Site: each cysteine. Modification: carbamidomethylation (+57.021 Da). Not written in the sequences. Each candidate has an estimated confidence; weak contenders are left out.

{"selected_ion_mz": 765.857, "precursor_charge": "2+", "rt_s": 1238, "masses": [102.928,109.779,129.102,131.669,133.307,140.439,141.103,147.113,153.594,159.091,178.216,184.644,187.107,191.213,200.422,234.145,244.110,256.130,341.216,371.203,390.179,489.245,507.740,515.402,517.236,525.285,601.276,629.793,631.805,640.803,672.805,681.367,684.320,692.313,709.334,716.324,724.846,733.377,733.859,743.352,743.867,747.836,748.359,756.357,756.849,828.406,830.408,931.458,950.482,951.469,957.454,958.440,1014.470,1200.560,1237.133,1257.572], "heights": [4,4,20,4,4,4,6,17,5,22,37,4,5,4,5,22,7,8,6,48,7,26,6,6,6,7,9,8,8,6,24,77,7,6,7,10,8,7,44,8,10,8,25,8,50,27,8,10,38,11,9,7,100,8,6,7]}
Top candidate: VSSGWGEM(ox)PNVHSK - confident, 99%
Modified residues: oxidation on M8
Theoretical neutral mass: 1529.6933 Da
Explained intensity: 71%
Backbone bonds with an ion: 11 of 13
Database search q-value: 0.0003
Precursor neutral mass: 1529.699 Da
Order not shown by the fragments: P9-V11
Marked peaks: 147.113 -> y1; 234.145 -> y2; 371.203 -> y3; 681.367 -> y6; 828.406 -> y7; 957.454 -> y8; 1014.470 -> y9; 507.740 -> y9(2+); 1200.560 -> y10; 1257.572 -> y11; 672.805 -> y12(2+); 716.324 -> y13(2+); 187.107 -> b2; 517.236 -> b5; 129.102 -> y1-H2O; 950.482 -> y9-CH4SO; 640.803 -> y12-CH4SO(2+); 684.320 -> y13-CH4SO(2+); 256.130 -> b3-H2O; 489.245 -> a5; 733.859 -> precursor-CH4SO(2+); 756.849 -> precursor-H2O(2+); 244.110 -> internal GW; 159.091 -> imm W; 951.469 -> y9-CH4SO iso1

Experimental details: Conditions of this sample: run type: standard; material: synthetic tryptic peptide pool. Note that the data were acquired on Orbitrap Fusion ETD with HCD fragmentation. The peptides are synthetic standards.